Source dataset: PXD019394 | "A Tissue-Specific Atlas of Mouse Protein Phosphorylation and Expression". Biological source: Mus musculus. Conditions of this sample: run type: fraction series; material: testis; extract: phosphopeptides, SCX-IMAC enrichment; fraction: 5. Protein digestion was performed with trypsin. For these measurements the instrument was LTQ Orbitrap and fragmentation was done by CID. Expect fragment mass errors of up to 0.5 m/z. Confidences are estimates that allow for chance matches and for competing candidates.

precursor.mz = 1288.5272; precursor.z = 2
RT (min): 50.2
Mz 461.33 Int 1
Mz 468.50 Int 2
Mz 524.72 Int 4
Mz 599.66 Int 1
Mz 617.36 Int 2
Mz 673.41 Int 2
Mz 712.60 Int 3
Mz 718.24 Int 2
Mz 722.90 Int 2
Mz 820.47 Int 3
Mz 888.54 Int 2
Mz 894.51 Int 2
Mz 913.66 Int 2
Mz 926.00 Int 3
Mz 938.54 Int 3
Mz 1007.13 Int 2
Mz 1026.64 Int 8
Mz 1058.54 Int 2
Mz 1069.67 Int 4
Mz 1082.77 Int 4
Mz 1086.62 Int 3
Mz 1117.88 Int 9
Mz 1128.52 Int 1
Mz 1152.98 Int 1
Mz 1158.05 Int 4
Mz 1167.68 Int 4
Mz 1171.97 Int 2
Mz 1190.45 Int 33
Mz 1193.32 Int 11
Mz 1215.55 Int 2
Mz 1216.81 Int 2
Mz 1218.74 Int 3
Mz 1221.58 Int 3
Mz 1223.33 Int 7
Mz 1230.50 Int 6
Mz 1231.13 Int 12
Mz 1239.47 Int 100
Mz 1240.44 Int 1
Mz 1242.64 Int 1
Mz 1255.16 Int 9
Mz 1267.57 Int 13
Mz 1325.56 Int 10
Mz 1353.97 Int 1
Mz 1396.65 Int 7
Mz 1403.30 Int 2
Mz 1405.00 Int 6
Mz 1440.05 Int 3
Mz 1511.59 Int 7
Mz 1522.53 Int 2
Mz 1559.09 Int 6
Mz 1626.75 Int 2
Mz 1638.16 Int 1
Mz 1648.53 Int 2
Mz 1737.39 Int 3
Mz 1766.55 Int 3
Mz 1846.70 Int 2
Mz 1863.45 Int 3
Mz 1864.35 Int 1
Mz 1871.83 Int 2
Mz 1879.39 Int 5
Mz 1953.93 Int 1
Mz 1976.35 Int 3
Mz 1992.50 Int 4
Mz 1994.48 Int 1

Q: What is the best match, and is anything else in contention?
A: AGNS[Phospho]DS[Phospho]EEDDANERVDLILEPK
Estimated confidence: secure
Other possibilities: nothing close

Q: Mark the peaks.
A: 1325.56 y11, 1396.65 y12, 1511.59 y13, 1026.64 y17^2+, 1193.32 y10-18, 1953.93 y17-98, 722.90 b7-98, 1766.55 b16-98, 1879.39 b17-98, 1992.50 b18-98, 1117.88 b20-98^2+, 1239.47 parent-98^2+

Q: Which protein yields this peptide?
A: WASH complex subunit 2 (Washc2, Q6PGL7), residues 154 to 175.

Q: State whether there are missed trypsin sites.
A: Cleavage did not occur after R14; the total is 1.